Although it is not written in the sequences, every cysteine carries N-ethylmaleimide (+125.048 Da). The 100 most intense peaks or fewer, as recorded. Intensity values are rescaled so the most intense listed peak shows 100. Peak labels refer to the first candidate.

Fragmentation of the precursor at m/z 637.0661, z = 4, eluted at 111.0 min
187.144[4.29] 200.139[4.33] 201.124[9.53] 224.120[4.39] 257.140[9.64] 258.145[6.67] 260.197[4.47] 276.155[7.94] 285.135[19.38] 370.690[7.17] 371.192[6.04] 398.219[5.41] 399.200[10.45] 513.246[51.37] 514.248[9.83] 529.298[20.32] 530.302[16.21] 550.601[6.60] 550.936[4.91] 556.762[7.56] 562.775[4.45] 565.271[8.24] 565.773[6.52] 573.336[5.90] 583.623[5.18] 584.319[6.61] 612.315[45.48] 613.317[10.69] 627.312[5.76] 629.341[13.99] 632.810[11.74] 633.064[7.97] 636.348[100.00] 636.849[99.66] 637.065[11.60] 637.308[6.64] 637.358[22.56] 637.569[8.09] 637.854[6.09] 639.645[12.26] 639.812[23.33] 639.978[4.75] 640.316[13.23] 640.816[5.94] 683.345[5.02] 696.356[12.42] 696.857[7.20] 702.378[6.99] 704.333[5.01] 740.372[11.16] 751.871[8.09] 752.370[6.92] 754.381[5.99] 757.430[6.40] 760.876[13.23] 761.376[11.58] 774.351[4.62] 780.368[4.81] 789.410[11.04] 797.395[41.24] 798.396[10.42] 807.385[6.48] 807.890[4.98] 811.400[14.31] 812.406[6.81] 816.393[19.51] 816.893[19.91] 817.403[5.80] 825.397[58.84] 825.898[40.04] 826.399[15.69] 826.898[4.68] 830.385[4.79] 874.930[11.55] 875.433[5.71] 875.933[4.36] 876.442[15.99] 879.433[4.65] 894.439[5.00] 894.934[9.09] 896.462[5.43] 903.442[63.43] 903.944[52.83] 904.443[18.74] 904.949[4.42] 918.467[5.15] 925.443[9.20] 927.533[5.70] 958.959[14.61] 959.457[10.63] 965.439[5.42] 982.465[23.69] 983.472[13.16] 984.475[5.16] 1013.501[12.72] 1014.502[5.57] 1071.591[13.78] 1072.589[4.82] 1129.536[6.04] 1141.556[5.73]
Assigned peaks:
mz,ion
260.197,y2 +LK
573.336,y5 +GQQ
702.378,y6 +E
789.410,y7 +S
876.442,y8 +S
1013.501,y9 +H
1141.556,y10 +Q
639.812,y11(2+) +H
696.356,y12(2+) +L
760.876,y13(2+) +E
825.397,y14(2+) +E
550.601,y14(3+)
874.930,y15(2+) +V
583.623,y15(3+)
903.442,y16(2+) +G
754.381,y20(3+)
285.135,b2 +HF
398.219,b3 +I
513.246,b4 +D
612.315,b5 +V
740.372,b6 +Q
370.690,b6(2+)
797.395,b7 +G
399.200,b7(2+)
896.462,b8 +V
562.775,y10-NH3(2+)
751.871,y13-H2O(2+)
816.393,y14-H2O(2+)
894.439,y16-H2O(2+)
894.934,y16-NH3(2+)
958.959,y17-NH3(2+)
780.368,b7-NH3
879.433,b8-NH3
257.140,a2
584.319,a5
632.810,parent-NH3(4+)
637.065,parent(4+)
371.192,b6(2+) iso1
514.248,b4 iso1
550.936,y14(3+) iso1
613.317,b5 iso1
633.064,parent-NH3(4+) iso1
640.316,y11(2+) iso1
640.816,y11(2+) iso2
696.857,y12(2+) iso1
752.370,y13-H2O(2+) iso1
761.376,y13(2+) iso1
798.396,b7 iso1
816.893,y14-H2O(2+) iso1
825.898,y14(2+) iso1
826.399,y14(2+) iso2
826.898,y14(2+) iso3
875.433,y15(2+) iso1
875.933,y15(2+) iso2
903.944,y16(2+) iso1
904.443,y16(2+) iso2
904.949,y16(2+) iso3
959.457,y17-NH3(2+) iso1
1014.502,y9 iso1
Hits:
  HFIDVQGVEELHQHSSEGQQLK (99%)
Mods: none | Molecular formula: C110H169N33O37 | Theoretical neutral mass: 2544.2357 Da | Precursor error: -0.2 ppm | Intensity explained: 61% | Cleavages seen: 17 of 21 | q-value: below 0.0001
Likely co-fragmented peptide: AAFGNGAM(+15.99)FIEK/2 at m/z 636.31, with y2 276.155, y5 683.345, y7 811.400, y8 925.443, y9 982.465, y10 1129.536

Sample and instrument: The origin of the sample is Drosophila melanogaster. The sample: strain: S2R+; material: cells; genotype: control knockdown (lacZ dsRNA). The proteins had been digested by trypsin. Mass spectrometer: Q Exactive Plus. Fragmentation method: HCD.